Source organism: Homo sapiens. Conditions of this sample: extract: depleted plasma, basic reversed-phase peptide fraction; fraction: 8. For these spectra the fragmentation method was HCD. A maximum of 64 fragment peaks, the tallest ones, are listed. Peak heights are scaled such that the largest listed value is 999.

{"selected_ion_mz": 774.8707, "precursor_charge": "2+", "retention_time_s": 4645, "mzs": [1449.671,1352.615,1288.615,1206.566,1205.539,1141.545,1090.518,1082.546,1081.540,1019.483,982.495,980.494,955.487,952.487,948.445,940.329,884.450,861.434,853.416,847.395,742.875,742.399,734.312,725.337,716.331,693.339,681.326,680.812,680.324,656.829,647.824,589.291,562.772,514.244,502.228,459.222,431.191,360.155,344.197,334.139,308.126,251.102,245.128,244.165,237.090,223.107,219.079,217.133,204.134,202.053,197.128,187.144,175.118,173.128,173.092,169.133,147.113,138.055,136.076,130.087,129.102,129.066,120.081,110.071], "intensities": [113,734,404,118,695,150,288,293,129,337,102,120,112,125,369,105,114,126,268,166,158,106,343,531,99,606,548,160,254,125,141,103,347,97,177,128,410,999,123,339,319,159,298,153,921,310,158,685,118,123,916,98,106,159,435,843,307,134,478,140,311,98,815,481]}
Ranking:
  VPFDAATLHTSTAM[Oxidation]A | very high
Theoretical neutral mass: 1547.7290 Da | Share of listed intensity explained: 71% | Backbone bonds with an ion: 11 of 14 | From protein: Gelsolin (GSN, P06396) | Protein positions: 420-434 | Organism: Homo sapiens | Neutral mass: 1547.727 Da | Order not fixed by the main ion series: T10-T12, M14-A15
Explained peaks: internal PFD at 360.155, y_2 at 237.090, b_2 at 197.128, a_2 at 169.133, imm(F) at 120.081, y_13 at 1352.615, y_12 at 1205.539, internal PF-CO at 217.133, y_14-CH4SO++ at 693.339, y_14++ at 725.337, imm(H) at 110.071, y_2-CH4SO at 173.092, internal PFDA at 431.191, y_13-CH4SO at 1288.615, y_9 at 948.445, y_7 at 734.312, internal FDA at 334.139, y_10 at 1019.483, y_3 at 308.126, internal PF at 245.128, y_11 at 1090.518, internal PFDAA at 502.228, y_8 at 847.395, y_2-H2O at 219.079, prec-CH4SO++ at 742.875, y_12-CH4SO at 1141.545, b_13-H2O++ at 647.824, b_4 at 459.222, b_13++ at 656.829, b_9 at 952.487, b_3 at 344.197, y_9-CH4SO at 884.450, y_14 at 1449.671, y_10-CH4SO at 955.487, y_14-H2O++ at 716.331